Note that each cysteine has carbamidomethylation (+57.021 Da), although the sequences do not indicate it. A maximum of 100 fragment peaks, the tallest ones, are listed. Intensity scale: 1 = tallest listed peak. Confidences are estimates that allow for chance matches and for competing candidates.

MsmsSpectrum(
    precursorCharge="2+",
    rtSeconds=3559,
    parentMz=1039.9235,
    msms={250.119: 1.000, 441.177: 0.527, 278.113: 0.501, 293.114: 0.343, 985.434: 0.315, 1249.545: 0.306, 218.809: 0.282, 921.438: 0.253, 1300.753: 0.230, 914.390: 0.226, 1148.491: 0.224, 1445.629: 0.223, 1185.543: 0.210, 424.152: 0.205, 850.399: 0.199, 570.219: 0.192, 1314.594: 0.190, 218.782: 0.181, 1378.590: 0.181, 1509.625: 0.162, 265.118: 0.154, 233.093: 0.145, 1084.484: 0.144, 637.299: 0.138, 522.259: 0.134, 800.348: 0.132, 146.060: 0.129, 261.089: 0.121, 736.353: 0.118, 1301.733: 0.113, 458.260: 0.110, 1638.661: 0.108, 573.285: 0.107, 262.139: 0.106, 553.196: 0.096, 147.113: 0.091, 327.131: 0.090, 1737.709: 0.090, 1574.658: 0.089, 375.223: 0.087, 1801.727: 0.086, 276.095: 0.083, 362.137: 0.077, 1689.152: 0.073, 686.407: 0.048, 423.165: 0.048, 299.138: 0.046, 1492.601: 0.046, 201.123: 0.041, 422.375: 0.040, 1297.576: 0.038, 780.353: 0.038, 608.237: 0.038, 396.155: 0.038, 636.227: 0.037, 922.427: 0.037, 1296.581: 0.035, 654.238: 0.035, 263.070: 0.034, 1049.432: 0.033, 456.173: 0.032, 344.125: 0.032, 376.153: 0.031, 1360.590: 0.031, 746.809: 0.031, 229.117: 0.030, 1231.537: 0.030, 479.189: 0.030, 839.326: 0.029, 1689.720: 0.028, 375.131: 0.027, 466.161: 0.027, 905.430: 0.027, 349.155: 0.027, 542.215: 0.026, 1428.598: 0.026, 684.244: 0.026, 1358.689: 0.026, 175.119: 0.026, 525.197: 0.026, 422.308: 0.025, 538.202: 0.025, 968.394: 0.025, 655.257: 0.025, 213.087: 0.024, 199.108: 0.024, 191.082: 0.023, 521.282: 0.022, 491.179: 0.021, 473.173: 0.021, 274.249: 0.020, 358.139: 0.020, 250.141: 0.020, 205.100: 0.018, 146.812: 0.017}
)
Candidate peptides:
1. NYYEMETYANYDM[Oxidation]LDK (confident, 99%)
Mods: oxidation on M13; Source protein: Larval serum protein 1 beta chain (Lsp1beta, P11996); Taxon: Drosophila melanogaster
What each peak is: {"y1": 147.113, "LD-CO internal": 201.123, "LD internal": 229.117, "a2": 250.119, "b2-NH3": 261.089, "y2": 262.139, "DM[Oxidation] internal": 263.070, "TY internal": 265.118, "b2": 278.113, "YE internal": 293.114, "YY-CO internal": 299.138, "YY internal": 327.131, "MET-H2O internal": 344.125, "MET internal": 362.137, "y3": 375.223, "DM[Oxidation]L internal": 376.153, "b3-H2O": 423.165, "b3-NH3": 424.152, "b3": 441.177, "YYE internal": 456.173, "y4-CH4SO": 458.260, "EMET internal": 491.179, "y4": 522.259, "METY internal": 525.197, "b4-NH3": 553.196, "b4": 570.219, "y5-CH4SO": 573.285, "y6-CH4SO": 736.353, "y12-NH3^2": 746.809, "y6": 800.348, "y7-CH4SO": 850.399, "y7": 914.390, "y8-NH3": 968.394, "y8": 985.434, "y9": 1148.491, "y10-CH4SO": 1185.543, "y10-H2O": 1231.537, "y10": 1249.545, "y11": 1378.590, "y12-CH4SO": 1445.629, "y12-NH3": 1492.601, "y12": 1509.625, "y13-CH4SO": 1574.658, "y13": 1638.661, "y14": 1801.727}

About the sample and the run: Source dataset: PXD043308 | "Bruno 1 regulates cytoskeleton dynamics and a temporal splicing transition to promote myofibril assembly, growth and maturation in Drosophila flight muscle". Species: Drosophila melanogaster. Sample conditions: material: flight muscle. The protease here was trypsin. Precursors were fragmented using HCD; instrument: Q Exactive HF.